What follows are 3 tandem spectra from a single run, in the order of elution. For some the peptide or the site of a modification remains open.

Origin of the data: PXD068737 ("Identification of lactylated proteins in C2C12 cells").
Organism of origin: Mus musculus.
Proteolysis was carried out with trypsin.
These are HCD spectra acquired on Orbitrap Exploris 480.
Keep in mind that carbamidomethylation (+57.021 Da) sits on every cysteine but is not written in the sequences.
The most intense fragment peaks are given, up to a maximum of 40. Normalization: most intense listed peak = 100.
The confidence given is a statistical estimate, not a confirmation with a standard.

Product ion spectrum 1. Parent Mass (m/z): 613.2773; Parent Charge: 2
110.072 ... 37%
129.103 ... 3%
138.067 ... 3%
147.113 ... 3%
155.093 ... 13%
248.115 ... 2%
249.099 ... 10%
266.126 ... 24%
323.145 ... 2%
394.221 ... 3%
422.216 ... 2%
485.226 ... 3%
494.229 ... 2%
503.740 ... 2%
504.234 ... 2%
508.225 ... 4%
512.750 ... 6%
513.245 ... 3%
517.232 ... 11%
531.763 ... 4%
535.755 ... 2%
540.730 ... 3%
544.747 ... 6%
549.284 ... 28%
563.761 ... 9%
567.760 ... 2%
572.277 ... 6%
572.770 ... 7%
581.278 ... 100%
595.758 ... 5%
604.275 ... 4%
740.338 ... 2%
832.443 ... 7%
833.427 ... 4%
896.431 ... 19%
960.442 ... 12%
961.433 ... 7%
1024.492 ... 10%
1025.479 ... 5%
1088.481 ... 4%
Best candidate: no reliable match

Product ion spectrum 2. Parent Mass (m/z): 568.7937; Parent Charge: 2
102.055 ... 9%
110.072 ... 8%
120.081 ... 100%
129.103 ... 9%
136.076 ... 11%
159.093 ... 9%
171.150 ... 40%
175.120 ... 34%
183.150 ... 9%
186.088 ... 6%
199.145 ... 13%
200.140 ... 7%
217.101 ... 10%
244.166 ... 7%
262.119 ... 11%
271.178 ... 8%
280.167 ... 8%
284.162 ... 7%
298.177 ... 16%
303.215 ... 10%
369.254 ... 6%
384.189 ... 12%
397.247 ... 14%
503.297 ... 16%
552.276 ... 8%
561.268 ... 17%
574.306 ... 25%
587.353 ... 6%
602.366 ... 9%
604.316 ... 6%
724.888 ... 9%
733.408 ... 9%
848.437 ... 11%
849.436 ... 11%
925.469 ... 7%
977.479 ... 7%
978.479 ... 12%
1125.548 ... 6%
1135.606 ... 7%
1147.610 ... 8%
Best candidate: no confident match

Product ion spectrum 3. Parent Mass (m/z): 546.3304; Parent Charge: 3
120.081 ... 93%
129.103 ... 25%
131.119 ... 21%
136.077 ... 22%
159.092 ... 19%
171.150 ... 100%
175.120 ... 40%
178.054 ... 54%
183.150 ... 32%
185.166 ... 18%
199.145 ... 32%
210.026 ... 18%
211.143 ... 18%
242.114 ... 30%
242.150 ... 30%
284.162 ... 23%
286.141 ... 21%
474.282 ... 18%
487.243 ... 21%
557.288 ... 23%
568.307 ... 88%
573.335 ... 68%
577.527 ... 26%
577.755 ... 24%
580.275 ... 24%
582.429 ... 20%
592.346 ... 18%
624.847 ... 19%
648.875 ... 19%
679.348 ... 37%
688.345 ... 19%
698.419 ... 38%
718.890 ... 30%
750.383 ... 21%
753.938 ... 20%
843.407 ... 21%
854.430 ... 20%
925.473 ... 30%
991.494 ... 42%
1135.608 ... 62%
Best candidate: none found